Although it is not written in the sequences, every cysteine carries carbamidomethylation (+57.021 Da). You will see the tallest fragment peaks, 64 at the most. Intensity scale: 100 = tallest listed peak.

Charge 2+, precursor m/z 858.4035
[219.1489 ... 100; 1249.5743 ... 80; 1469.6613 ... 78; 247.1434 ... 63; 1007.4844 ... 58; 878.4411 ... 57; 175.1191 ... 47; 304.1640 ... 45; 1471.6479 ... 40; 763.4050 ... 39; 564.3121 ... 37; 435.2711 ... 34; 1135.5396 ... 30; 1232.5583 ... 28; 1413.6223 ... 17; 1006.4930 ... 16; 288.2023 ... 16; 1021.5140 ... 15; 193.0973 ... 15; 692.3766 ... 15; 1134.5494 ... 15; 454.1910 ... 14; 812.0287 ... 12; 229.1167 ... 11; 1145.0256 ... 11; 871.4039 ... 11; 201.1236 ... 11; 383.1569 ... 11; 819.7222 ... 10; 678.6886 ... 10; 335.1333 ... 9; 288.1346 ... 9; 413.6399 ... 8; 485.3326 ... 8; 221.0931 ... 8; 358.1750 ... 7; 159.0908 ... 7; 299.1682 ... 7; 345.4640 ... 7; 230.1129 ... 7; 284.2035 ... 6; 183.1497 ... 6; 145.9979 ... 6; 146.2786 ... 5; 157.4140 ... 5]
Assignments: {"175.1191": "y1+ +R", "288.2023": "y2+ +L", "435.2711": "y3+ +F", "564.3121": "y4+ +E", "692.3766": "y5+ +Q", "763.4050": "y6+ +A", "878.4411": "y7+ +D", "1006.4930": "y8+ +Q", "1134.5494": "y9+ +Q", "1249.5743": "y10+ +N(deam)", "1469.6613": "y12+ +GY", "247.1434": "b2+ +FV", "304.1640": "b3+ +G", "1232.5583": "y10-NH3+", "219.1489": "a2+", "193.0973": "internal GY-CO", "221.0931": "internal GY"}
Sequence: FVGYN(deam)QQDAQEFLR
Certainty: toss-up
Next best: FVGYNQ(deam)QDAQEFLR - long shot; FVGYNQQ(deam)DAQEFLR - long shot
The peaks do not settle the modification site.
Organism: Homo sapiens; Measured neutral mass: 1714.792 Da

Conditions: Sample species: Homo sapiens. The sample: run type: fraction series; strain: Jurkat; material: cell lysate; extract: ubiquitinated peptides (COFRADIC enrichment); method: Q Exactive. Protein digestion was performed with trypsin. Method used for fragmentation: HCD.